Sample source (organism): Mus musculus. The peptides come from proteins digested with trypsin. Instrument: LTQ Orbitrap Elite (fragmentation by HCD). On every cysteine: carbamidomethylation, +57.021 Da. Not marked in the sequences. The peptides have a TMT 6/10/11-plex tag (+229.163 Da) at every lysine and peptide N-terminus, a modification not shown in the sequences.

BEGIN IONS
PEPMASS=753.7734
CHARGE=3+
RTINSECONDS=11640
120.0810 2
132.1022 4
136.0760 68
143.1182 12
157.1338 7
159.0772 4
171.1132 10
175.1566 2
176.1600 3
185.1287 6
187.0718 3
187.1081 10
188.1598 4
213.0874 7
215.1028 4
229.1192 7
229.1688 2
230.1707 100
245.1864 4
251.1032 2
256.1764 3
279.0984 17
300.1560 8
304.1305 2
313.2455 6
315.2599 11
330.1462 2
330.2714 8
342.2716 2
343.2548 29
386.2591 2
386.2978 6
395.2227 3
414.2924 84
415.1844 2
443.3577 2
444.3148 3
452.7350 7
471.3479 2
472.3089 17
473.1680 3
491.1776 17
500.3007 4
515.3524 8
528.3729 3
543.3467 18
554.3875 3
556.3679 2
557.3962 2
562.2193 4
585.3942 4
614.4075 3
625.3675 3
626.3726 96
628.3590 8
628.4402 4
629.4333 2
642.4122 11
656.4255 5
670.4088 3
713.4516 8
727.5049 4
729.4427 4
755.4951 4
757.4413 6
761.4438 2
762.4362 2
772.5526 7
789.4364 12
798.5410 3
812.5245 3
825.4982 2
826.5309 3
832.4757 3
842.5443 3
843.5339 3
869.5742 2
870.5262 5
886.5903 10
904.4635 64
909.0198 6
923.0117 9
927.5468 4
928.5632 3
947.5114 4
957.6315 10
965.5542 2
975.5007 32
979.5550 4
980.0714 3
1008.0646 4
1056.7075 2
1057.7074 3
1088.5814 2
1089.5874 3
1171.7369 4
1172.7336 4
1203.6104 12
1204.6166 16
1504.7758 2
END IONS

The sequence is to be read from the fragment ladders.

The neutral mass calculated from the precursor m/z 753.7734 and charge 3+ is 2258.298 Da.

y series, reading in from the C-terminus, initial value water plus a proton (19.018):
y1 132.1022: +113.0844 = L/I
y2 245.1864: +113.0842 = L/I
y? 772.5526: +527.3662 = residues not identified by this step
y? 886.5903: +114.0377 = N
y? 957.6315: +71.0412 = A
y? 1056.7075: +99.0760 = V
y? 1171.7369: +115.0294 = D
Last y ion to whole peptide (MH+): 1087.57 = residues not identified by this step

Reading the b ions from the N-terminus, with a proton (1.007) as the start:
b1 343.2548: +342.2475 = L/I with the terminal +229.16
b2 414.2924: +71.0376 = A
b4 626.3726: +212.0802 = a gap (could be D + P, in either order)
b5 789.4364: +163.0638 = Y
b6 904.4635: +115.0271 = D
b7 975.5007: +71.0372 = A
b8 1088.5814: +113.0807 = L/I
b9 1203.6104: +115.0290 = D

So far the sequence reads LA[gap 212.0802]YDALDVAN[gap 527.3662]LL, with masses in place of the unread parts. Mass does not tell L from I, so L stands for either.

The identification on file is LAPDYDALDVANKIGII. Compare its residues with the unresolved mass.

PD weighs 212.080, for the gap of 212.0802.
K(tmt)IG weighs 527.363, for the gap of 527.3662.
The peptide's calculated mass is 2258.293 Da.

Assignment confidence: 0.99
Peak identities:
  230.1707 intact tag
  626.3726 b(4)
  414.2924 b(2)
  136.0760 imm Y
  904.4635 b(6)
  975.5007 b(7)
  343.2548 b(1)
  543.3467 int(ANK)
  279.0984 int(DY)
  491.1776 int(PDYD)
  472.3089 int(NK)
  1204.6166 b(9) isotope
  789.4364 b(5)
  1203.6104 b(9)
  143.1182 int(VA-CO)
  642.4122 int(VANK)
  315.2599 a(1)
  886.5903 y(6)
  171.1132 int(VA)
  957.6315 y(7)
  187.1081 int(DV-CO)
  923.0117 b(13)++
  300.1560 int(DAL)
  213.0874 int(PD)
  157.1338 int(AL-CO)
  229.1192 int(LD)
  772.5526 y(5)
  386.2978 a(2)
  185.1287 int(AL)
  947.5114 a(7)
  585.3942 int(NKI)
  132.1022 y(1)
  562.2193 int(PDYDA)
  215.1028 int(DV)
  1008.0646 b(15)++
  245.1864 y(2)
  1172.7336 y(9) isotope
  979.5550 b(14)++
  159.0772 int(DA-CO)
  1171.7369 y(9)
  444.3148 int(NK-CO)
  1057.7074 y(8) isotope
  1089.5874 b(8) isotope
  528.3729 int(KIG)
  187.0718 int(DA)
  1056.7075 y(8)
  761.4438 a(5)
  1088.5814 b(8)
  415.1844 int(DALD)
  443.3577 int(KI-CO)
  251.1032 int(DY-CO)
  471.3479 int(KI)
  869.5742 y(6)-NH3